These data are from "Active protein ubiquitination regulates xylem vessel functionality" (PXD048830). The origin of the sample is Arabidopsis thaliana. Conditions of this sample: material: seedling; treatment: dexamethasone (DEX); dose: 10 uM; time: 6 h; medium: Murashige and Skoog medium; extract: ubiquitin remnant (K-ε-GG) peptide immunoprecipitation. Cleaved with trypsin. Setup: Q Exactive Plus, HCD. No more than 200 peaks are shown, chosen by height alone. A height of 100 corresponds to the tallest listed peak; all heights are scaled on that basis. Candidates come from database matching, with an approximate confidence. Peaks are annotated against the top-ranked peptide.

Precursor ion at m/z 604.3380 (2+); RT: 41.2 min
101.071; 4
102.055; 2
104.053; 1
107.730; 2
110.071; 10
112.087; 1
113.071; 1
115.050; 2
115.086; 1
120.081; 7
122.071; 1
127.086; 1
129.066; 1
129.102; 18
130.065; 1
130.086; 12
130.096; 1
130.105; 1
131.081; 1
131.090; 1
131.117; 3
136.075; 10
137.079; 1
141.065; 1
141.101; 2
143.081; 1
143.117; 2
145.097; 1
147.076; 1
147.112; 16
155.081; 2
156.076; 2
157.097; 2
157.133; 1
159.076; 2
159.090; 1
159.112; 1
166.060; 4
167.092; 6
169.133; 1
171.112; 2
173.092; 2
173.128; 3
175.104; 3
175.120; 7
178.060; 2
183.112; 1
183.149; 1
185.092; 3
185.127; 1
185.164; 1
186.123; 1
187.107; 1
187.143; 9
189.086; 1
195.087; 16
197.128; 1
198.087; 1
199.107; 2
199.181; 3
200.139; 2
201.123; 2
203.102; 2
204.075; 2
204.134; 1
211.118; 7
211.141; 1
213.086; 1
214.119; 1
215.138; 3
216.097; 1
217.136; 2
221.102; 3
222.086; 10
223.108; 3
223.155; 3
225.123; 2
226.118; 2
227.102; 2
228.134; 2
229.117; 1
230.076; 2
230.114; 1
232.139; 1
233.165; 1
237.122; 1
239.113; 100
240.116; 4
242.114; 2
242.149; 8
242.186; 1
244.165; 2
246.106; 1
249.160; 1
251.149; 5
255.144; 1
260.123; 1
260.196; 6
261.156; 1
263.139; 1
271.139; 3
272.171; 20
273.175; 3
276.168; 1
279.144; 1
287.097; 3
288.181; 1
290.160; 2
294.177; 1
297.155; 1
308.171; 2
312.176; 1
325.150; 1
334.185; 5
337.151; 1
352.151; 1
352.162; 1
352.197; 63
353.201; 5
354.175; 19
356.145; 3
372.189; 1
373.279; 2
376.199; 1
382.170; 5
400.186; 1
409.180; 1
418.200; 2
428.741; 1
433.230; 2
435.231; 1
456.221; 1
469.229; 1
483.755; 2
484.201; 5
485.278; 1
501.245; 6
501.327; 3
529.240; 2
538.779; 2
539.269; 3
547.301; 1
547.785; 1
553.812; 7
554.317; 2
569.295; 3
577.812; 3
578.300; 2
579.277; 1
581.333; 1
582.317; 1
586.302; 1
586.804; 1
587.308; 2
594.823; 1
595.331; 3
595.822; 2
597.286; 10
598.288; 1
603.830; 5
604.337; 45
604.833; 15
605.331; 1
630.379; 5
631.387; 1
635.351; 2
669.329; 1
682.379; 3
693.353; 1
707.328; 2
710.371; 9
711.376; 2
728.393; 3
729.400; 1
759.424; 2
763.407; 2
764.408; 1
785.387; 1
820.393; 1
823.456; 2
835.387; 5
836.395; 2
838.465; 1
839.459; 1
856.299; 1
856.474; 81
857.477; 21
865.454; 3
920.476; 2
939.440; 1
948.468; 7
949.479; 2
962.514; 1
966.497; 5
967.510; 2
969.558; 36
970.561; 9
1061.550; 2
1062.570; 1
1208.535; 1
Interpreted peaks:
147.112	y(1)
260.196	y(2)
373.279	y(3)
630.379	y(5)
759.424	y(6)
856.474	y(7)
428.741	y(7)^2+
969.558	y(8)
485.278	y(8)^2+
553.812	y(9)^2+
239.113	b(2)
352.197	b(3)
707.328	b(6)
835.387	b(7)
418.200	b(7)^2+
948.468	b(8)
1061.550	b(9)
129.102	y(1)-18
130.086	y(1)-17
242.186	y(2)-18
838.465	y(7)-18
221.102	b(2)-18
334.185	b(3)-18
211.118	a(2)
920.476	a(8)
595.331	prec-18^2+
595.822	prec-17^2+
604.337	prec^2+
199.107	internal PE-28
223.155	internal HL-28
227.102	internal PE
242.149	internal QL
251.149	internal HL
356.145	internal PEE
469.229	internal LPEE
484.201	internal PEEQ
597.286	internal PEEQL
710.371	internal PEEQLL
101.071	Q immonium
102.055	E immonium
110.071	H immonium
240.116	b(2) isotope
353.201	b(3) isotope
554.317	y(9)^2+ isotope
598.288	internal PEEQL isotope
604.833	prec^2+ isotope
605.331	prec^2+ 2nd isotope
631.387	y(5) isotope
711.376	internal PEEQLL isotope
836.395	b(7) isotope
857.477	y(7) isotope
949.479	b(8) isotope
970.561	y(8) isotope
Peptide: THLPEEQLLK
Match probability: 99%
Formula: C54H90N14O17
Calculated monoisotopic mass: 1206.6608 Da
Mass error: +0.5 ppm
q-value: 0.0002
Order not fixed by the main ion series: none